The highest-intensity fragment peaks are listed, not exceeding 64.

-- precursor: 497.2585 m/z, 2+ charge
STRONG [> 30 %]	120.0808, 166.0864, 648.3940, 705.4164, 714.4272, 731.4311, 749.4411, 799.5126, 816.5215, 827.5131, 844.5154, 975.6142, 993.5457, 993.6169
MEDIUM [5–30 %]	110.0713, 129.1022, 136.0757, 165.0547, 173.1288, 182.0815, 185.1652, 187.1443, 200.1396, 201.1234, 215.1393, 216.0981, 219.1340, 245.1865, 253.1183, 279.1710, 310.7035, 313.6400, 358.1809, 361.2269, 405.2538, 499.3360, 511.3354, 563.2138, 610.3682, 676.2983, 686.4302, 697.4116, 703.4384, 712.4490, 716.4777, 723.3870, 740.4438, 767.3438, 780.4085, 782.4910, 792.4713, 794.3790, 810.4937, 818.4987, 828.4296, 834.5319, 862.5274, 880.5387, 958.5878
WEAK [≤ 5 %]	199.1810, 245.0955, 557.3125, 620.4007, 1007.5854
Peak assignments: 166.0864 [y(1)]; 253.1183 [y(2)]; 794.3790 [y(7)]; 200.1396 [b(2)]; 557.3125 [b(5)]; 828.4296 [b(8)]; 723.3870 [b(7)-H2O]; 120.0808 [immonium F]
Call: AKPM[Oxidation]LPSSF
ID confidence: 90%
Intensity explained: 10%
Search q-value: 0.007
From protein: Homeobox protein MSX-2 (MSX2, P35548)
Location: 212-220
Likely co-fragmented peptide: QRILHTLL [z=2] - 245.1865 [y(2)]; 511.3354 [b(4)]; 648.3940 [b(5)]; 749.4411 [b(6)]; 862.5274 [b(7)]

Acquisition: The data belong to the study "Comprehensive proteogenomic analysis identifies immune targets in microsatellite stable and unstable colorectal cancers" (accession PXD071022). Species sampled: Homo sapiens. Experimental condition: material: primary tumor tissue (colon); clinical group: colorectal adenocarcinoma; extract: HLA class I peptides (W6/32 immunoprecipitation). Data were acquired on peptides that had not been treated with a protease. Instrument used: Orbitrap Ascend.